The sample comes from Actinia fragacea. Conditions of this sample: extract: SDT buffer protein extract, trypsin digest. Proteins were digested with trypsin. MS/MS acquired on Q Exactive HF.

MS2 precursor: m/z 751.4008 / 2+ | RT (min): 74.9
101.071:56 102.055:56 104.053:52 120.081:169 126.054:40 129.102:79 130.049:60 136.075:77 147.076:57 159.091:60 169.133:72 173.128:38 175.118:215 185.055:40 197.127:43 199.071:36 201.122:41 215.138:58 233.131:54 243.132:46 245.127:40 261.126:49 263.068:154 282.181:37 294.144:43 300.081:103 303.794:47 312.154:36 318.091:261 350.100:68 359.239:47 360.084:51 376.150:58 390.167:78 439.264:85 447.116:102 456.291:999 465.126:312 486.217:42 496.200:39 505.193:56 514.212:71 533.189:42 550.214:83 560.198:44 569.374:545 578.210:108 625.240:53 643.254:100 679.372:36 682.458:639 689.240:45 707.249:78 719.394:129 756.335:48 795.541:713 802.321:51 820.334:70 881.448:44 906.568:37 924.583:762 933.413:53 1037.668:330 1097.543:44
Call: DSDM[Oxidation]LELLLPAIR
Certainty: 0.99
Runners-up: nothing close
Chemical formula: C65H112N16O22S
Monoisotopic mass: 1500.7858 Da
Backbone bonds with an ion: 9 of 12
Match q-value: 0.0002
Protein: Aminopeptidase (LOC116307796, A0A6P8J852)
Residues: 591-603
Observed mass: 1500.787 Da
Peptide ends: one end was not made by the enzyme
Explained peaks: 102.055: E immonium | 104.053: M immonium | 175.118: y1 | 185.055: b2-H2O | 215.138: internal LE-CO | 233.131: internal M[Oxidation]L-CO | 243.132: internal LE | 261.126: internal M[Oxidation]L | 263.068: internal DM[Oxidation] | 282.181: internal LPA | 300.081: b3-H2O | 318.091: b3 | 350.100: internal SDM[Oxidation] | 359.239: y3 | 376.150: internal DM[Oxidation]L | 390.167: internal M[Oxidation]LE | 439.264: y4-NH3 | 447.116: b4-H2O | 456.291: y4 | 465.126: b4 | 505.193: internal DM[Oxidation]LE | 514.212: b5-CH4SO | 550.214: a5 | 560.198: b5-H2O | 569.374: y5 | 578.210: b5 | 643.254: b6-CH4SO | 682.458: y6 | 689.240: b6-H2O | 707.249: b6 | 719.394: parent-CH4SO++ | 756.335: b7-CH4SO | 795.541: y7 | 802.321: b7-H2O | 820.334: b7 | 906.568: y8-H2O | 924.583: y8 | 933.413: b8 | 1037.668: y9